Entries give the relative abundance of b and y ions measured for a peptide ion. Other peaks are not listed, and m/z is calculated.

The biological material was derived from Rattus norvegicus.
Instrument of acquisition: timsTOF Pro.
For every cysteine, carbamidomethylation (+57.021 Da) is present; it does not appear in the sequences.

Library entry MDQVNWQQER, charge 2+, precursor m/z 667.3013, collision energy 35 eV
(375.133,69) (b3);(432.220,42) (y3);(474.202,63) (b4);(560.279,100) (y4);(588.245,45) (b5);(746.358,40) (y5);(774.324,47) (b6);(860.401,50) (y6);
(959.469,42) (y7)

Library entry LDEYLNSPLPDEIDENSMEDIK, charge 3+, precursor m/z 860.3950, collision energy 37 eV
(229.118,54) (b2);(358.161,31) (b3);(375.224,26) (y3);(418.695,41) (y7^2);(504.266,46) (y4);(521.224,32) (b4);(540.729,33) (y9^2);(634.308,26) (b5);
(635.307,39) (y5);(661.793,31) (y11^2);(722.339,52) (y6);(748.351,68) (b6);(767.833,70) (y13^2);(835.383,33) (b7);(836.382,50) (y7);(872.901,45) (y15^2);
(916.417,100) (y16^2);(932.436,27) (b8);(965.424,25) (y8);(973.438,39) (y17^2);(1029.980,34) (y18^2);(1045.520,32) (b9);(1080.451,18) (y9);(1111.512,24) (y19^2);
(1176.033,35) (y20^2);(1193.535,14) (y10);(1257.600,21) (b11);(1386.642,10) (b12);(1534.658,4) (y13);(1614.753,5) (b14)

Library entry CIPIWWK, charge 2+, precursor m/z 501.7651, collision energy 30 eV
(274.122,43) (b2);(333.192,32) (y2);(371.175,24) (b3);(484.259,11) (b4);(519.271,94) (y3);(632.355,39) (y4);(729.408,100) (y5);(842.492,19) (y6)

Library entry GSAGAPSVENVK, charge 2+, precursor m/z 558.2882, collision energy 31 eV
(216.098,25) (b3);(273.119,31) (b4);(344.156,16) (b5);(360.224,23) (y3);(441.209,9) (b6);(489.267,12) (y4);(588.335,7) (y5);(675.367,14) (y6);
(772.420,100) (y7);(843.457,6) (y8);(900.479,13) (y9);(969.464,9) (b11);(971.516,9) (y10)

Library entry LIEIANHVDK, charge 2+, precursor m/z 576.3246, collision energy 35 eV
(683.347,53) (y6);(796.431,33) (y7);(890.509,100) (b8);(925.474,70) (y8);(1005.536,14) (b9);(1038.558,95) (y9)

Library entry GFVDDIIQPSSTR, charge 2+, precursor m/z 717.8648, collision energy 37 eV
(205.097,31) (b2);(304.166,23) (b3);(419.193,20) (b4);(534.219,44) (b5);(547.283,100) (y5);(647.304,69) (b6);(675.342,59) (y6);(760.388,30) (b7);
(788.426,54) (y7);(888.446,15) (b8);(901.510,36) (y8);(1016.537,23) (y9);(1072.531,9) (b10);(1131.564,34) (y10);(1230.632,29) (y11)

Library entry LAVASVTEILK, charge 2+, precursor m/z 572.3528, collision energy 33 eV
(260.197,31) (y2);(284.197,38) (b3);(373.281,23) (y3);(502.324,34) (y4);(603.371,39) (y5);(771.425,29) (b8);(860.509,100) (y8);(959.577,38) (y9);
(1030.614,24) (y10)

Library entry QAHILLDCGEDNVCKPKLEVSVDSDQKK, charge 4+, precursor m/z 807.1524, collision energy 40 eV
(396.224,70) (b7^2);(403.266,45) (y3);(453.730,100) (y8^2);(503.264,8) (y9^2);(504.750,52) (b9^2);(563.330,73) (b5);(605.325,36) (y5);(626.785,89) (b11^2);
(676.414,8) (b6);(683.806,75) (b12^2);(720.352,58) (y6);(736.901,64) (y13^2);(791.441,49) (b7);(877.403,98) (b15^2);(880.964,91) (y15^2);(906.453,70) (y8);
(951.472,21) (b8);(987.520,51) (y17^2);(1005.521,56) (y9);(1008.493,65) (b9);(1134.564,30) (y10);(1160.575,25) (b20^2);(1252.563,47) (b11);(1275.594,78) (y22^2);
(1354.655,35) (b24^2)

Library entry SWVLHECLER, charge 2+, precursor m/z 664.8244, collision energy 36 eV
(274.119,93) (b2);(373.187,72) (b3);(577.276,67) (y4);(706.319,100) (y5);(843.378,83) (y6);(912.403,48) (b7);(956.462,91) (y7);(1055.530,70) (y8)

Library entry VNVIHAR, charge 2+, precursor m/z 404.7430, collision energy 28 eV
(214.119,31) (b2);(313.187,19) (b3);(383.215,75) (y3);(496.299,70) (y4);(595.367,53) (y5);(709.410,100) (y6)

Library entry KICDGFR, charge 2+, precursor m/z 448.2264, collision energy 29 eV
(242.186,12) (b2);(322.187,7) (y2);(379.209,10) (y3);(402.217,6) (b3);(494.236,20) (y4);(517.244,20) (b4);(574.265,3) (b5);(654.266,100) (y5);
(721.334,9) (b6);(767.350,46) (y6)

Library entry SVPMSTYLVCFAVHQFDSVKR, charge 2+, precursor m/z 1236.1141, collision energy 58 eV
(502.233,94) (b5);(603.281,51) (b6);(604.341,55) (y5);(751.410,61) (y6);(766.344,38) (b7);(879.428,42) (b8);(879.468,60) (y7);(978.496,22) (b9);
(1016.527,100) (y8);(1115.596,34) (y9);(1186.633,57) (y10);(1285.596,15) (b11);(1333.701,10) (y11);(1493.732,11) (y12);(1592.800,65) (y13)

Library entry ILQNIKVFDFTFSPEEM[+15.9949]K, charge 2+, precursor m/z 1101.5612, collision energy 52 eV
(227.175,26) (b2);(294.148,16) (y2);(355.234,20) (b3);(423.191,35) (y3);(469.277,55) (b4);(552.233,17) (y4);(582.361,100) (b5);(649.286,69) (y5);
(736.318,35) (y6);(883.387,14) (y7);(956.593,15) (b8);(984.434,8) (y8);(1071.620,22) (b9);(1131.503,20) (y9);(1218.688,13) (b10);(1246.530,29) (y10);
(1393.598,17) (y11);(1466.804,30) (b12);(1492.667,13) (y12);(1553.836,9) (b13);(1620.761,13) (y13)